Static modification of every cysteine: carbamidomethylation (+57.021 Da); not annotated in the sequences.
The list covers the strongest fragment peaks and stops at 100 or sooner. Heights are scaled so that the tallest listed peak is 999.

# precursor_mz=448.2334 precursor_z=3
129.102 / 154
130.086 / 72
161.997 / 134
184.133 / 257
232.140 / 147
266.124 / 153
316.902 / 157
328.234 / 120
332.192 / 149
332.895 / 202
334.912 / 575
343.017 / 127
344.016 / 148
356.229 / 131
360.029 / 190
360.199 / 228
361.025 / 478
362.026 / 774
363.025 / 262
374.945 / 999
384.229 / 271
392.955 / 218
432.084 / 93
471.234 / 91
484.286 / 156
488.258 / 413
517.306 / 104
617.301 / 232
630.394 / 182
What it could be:
1. K(gg)IQNQEQQGR: almost certain, 99%
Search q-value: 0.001
Organism: Mus musculus
Annotation:
y2: 232.14
a2: 328.23
b2: 356.23
y3: 360.20
y4-NH3: 471.23
b3: 484.29
y4: 488.26
y5: 617.30

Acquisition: Sample species: Mus musculus. Recorded for this sample: material: tibialis anterior muscle (pooled); extract: diGly (K-ε-GG) ubiquitin remnant peptide enrichment. The proteins had been digested by trypsin. Spectra from Orbitrap Fusion Lumos, fragmentation method HCD.